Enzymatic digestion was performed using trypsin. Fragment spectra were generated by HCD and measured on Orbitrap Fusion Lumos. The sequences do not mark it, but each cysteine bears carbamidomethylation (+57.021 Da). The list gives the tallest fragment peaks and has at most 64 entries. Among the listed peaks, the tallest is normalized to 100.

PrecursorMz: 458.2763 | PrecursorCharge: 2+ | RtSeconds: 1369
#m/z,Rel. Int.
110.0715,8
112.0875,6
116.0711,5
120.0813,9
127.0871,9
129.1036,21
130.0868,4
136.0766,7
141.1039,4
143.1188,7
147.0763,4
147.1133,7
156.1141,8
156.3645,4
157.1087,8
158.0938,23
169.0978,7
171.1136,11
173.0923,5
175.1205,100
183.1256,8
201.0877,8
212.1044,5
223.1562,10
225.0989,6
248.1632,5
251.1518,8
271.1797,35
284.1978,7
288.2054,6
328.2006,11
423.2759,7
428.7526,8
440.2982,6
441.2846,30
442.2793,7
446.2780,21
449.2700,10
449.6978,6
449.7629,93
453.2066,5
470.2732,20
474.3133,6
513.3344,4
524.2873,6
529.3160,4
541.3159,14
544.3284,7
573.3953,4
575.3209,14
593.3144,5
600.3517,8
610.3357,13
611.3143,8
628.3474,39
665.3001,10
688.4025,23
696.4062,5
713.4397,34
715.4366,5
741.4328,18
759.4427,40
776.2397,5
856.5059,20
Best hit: RAIEASLR
Probability correct: 0.99
Modified residues: none; Formula: C38H70N14O12; Calculated monoisotopic mass: 914.5298 Da; Error: +9.0 ppm; Explained intensity: 64%; Backbone bonds with an ion: 7 of 7; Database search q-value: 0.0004; Observed mass: 914.538 Da; Order not shown by the fragments: none
Ions assigned: y1 (175.1205), y2 (288.2054), y4 (446.2780), y5 (575.3209), y6 (688.4025), y7 (759.4427), b4 (470.2732), b5 (541.3159), b6 (628.3474), b7 (741.4328), y1-18 (157.1087), y1-17 (158.0938), y2-17 (271.1797), b5-17 (524.2873), b6-18 (610.3357), b6-17 (611.3143), a4 (442.2793), a6 (600.3517), a7 (713.4397), p-18(2+) (449.2700), p-17(2+) (449.7629), EA-28 internal (173.0923), EA internal (201.0877), imm(R-17) (112.0875)